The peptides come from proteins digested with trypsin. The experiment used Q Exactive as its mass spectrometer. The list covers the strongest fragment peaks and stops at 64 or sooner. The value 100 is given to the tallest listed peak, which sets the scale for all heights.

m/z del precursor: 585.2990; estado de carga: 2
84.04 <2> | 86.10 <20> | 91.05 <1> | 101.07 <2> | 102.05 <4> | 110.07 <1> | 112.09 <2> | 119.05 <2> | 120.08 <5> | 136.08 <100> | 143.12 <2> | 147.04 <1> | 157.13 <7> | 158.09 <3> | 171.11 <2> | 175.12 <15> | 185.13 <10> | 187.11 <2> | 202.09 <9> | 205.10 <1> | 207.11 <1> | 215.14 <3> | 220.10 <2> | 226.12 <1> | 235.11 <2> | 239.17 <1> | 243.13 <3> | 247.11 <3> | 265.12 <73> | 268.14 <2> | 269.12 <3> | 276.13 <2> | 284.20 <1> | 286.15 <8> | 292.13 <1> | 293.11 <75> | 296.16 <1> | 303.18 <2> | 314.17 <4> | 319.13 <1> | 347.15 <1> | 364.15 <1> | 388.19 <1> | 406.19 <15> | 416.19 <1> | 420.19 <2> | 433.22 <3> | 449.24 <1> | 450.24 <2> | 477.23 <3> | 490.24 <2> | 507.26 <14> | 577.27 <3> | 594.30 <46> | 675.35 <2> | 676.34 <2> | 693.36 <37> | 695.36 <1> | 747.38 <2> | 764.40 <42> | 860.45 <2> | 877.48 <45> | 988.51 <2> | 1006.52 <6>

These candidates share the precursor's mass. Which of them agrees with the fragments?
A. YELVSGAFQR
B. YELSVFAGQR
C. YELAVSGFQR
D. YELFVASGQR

Best fit: C

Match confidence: 99%
Annotated peaks:
| m/z | ion |
|---|---|
| 84.04 | immonium E-H2O |
| 86.10 | immonium L/I |
| 101.07 | immonium Q |
| 102.05 | immonium E |
| 112.09 | immonium R-NH3 |
| 120.08 | immonium F |
| 136.08 | immonium Y |
| 143.12 | internal AV-CO |
| 157.13 | internal LA-CO |
| 158.09 | y1-NH3+ |
| 171.11 | internal AV |
| 175.12 | y1+ |
| 185.13 | internal LA |
| 187.11 | internal VS |
| 205.10 | internal GF |
| 215.14 | internal EL-CO |
| 243.13 | internal EL |
| 265.12 | a2+ |
| 276.13 | internal FQ |
| 284.20 | internal LAV |
| 286.15 | y2-NH3+ |
| 292.13 | internal SGF |
| 293.11 | b2+ |
| 296.16 | internal ELA-H2O |
| 303.18 | y2+ |
| 314.17 | internal ELA |
| 388.19 | b3-H2O+ |
| 406.19 | b3+ |
| 420.19 | internal SGFQ |
| 433.22 | y3-NH3+ |
| 449.24 | a4+ |
| 450.24 | y3+ |
| 477.23 | b4+ |
| 490.24 | y4-NH3+ |
| 507.26 | y4+ |
| 577.27 | y5-NH3+ |
| 594.30 | y5+ |
| 675.35 | y6-H2O+ |
| 676.34 | y6-NH3+ |
| 693.36 | y6+ |
| 747.38 | y7-NH3+ |
| 764.40 | y7+ |
| 860.45 | y8-NH3+ |
| 877.48 | y8+ |
| 988.51 | y9-H2O+ |
| 1006.52 | y9+ |